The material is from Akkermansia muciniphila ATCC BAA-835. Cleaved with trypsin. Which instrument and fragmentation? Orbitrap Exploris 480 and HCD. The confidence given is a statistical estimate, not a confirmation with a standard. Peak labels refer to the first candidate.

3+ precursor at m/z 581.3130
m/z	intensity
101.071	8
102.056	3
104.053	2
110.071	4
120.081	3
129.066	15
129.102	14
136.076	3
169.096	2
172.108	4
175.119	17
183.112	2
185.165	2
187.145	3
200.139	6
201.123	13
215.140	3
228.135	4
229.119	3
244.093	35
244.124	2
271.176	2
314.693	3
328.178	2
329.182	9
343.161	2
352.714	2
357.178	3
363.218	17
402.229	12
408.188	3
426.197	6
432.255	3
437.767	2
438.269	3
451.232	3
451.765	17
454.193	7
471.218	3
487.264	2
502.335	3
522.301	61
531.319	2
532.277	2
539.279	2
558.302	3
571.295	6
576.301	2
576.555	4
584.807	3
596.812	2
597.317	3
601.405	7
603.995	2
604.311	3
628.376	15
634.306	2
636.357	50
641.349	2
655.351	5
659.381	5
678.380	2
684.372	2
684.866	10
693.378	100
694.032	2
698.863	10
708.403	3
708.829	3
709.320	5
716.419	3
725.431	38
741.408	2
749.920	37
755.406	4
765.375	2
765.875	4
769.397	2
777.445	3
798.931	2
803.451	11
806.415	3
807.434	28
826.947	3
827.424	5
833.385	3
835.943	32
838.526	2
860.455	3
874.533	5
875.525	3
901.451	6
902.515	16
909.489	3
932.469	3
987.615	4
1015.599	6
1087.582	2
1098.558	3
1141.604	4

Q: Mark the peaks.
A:
101.071 a2
129.066 b2
175.119 y1
183.112 int VT-H2O
187.145 int TL-CO
200.139 int LN-CO
201.123 int VT
215.140 int TL
228.135 int LN
229.119 int DL
244.093 b3
271.176 y2-NH3
329.182 a4
343.161 int DLN
357.178 b4
454.193 b5-NH3
471.218 b5
502.335 y4
522.301 y9++
601.405 y5
636.357 y11++
684.372 y12-H2O++
684.866 y12-NH3++
693.378 y12++
741.408 y13-NH3++
749.920 y13++
807.434 y14++
826.947 y15-H2O++
827.424 y15-NH3++
835.943 y15++
1141.604 y10-NH3

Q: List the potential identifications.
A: AGDLNIDGNRDVTLIR
Match confidence: secure, 99%

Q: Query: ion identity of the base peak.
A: m/z 693.378, ion y12++, the last 12 residues (NIDGNRDVTLIR), charge 2+.

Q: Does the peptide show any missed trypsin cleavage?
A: 1 found, after R10.

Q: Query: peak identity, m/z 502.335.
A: Peak at m/z 502.335, assigned y4: the last 4 residues (TLIR), charge 1+.

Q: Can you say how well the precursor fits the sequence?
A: Since the calculated m/z is 581.3112, the error works out to +3.0 ppm.